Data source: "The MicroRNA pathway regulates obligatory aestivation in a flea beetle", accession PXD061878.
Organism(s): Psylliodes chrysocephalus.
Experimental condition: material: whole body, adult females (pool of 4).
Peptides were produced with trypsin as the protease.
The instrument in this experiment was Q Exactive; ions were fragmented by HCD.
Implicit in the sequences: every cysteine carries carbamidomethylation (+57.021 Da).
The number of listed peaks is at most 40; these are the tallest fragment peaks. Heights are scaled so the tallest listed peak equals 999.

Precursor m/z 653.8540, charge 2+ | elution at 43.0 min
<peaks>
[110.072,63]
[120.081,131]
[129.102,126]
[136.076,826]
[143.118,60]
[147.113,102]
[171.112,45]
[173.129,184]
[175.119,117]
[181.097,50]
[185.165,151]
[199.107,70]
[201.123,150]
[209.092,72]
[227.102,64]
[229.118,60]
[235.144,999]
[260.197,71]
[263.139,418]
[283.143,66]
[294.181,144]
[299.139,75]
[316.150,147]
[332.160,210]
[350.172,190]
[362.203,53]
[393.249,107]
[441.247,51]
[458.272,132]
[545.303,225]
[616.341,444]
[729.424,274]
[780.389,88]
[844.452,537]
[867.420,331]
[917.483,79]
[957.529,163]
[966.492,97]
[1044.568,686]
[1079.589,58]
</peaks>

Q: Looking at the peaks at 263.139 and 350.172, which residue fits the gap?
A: Gap 87.033: serine (S), residue mass 87.032.

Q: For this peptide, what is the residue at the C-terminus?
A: That is arginine (R).

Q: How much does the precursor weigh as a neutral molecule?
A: In daltons, 1305.693, from (m/z − 1.00728) × 2.

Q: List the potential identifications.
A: YVSIDIASPSVR - very high

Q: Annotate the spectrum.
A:
y1 175.119
y4 458.272
y5 545.303
y6 616.341
y7 729.424
y8 844.452
y9 957.529
y10 1044.568
b2 263.139
b3 350.172
y4-NH3 441.247
b3-H2O 332.160
a2 235.144
int(SI-CO) 173.129
int(SI) 201.123
int(ID) 229.118
int(SID) 316.150
immonium Y 136.076

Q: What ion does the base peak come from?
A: The annotation at m/z 235.144 is a2, which stands for the first 2 residues (YV), charge 1+, minus CO.

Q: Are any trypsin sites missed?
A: Missed sites: 0.

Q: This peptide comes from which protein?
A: AB hydrolase-1 domain-containing protein (PSYICH_LOCUS6482, A0A9P0GCE5), residues 137 to 148.

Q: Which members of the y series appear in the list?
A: y1, y4, y5, y6, y7, y8, y9 and y10.